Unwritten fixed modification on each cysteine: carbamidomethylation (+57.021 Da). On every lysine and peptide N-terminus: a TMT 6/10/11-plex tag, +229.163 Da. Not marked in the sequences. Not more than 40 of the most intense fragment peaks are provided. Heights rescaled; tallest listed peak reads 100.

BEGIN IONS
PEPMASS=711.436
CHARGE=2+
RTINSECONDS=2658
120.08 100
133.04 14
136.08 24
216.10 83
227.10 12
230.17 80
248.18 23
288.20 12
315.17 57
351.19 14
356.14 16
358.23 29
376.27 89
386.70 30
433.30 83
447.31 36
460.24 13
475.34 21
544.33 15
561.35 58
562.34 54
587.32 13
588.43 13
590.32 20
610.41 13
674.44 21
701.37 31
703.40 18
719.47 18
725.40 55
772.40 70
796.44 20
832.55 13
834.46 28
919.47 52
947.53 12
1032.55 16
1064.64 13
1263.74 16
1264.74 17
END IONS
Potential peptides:
1. QTMIMIVK 0.99
Modified residues: only the fixed ones | Elemental formula: C58[13C]8H118N12[15N]2O15S2 | Theoretical neutral mass: 1420.8552 Da | Intensity explained: 25% | Residues the ladder does not order: T2-M3
Annotated peaks: 230.17 is cleaved tag, 358.23 is b1, 376.27 is y1, 475.34 is y2, 588.43 is y3, 590.32 is b3, 703.40 is b4, 719.47 is y4, 832.55 is y5, 947.53 is b6, 1064.64 is y7
Probably mixed in: DEINAFLGSGTAYEGK (3+), giving 433.30 is y2, 562.34 is y3, 587.32 is b3, 701.37 is b4, 725.40 is y4, 772.40 is b5, 796.44 is y5, 919.47 is b6, 1032.55 is b7

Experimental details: In terms of species, the sample is from Oceanidesulfovibrio marinus. Sample details: run type: fraction series; strain: CS1; material: cells. Digestion enzyme: trypsin. Fragmentation: HCD; instrument: Q Exactive Plus.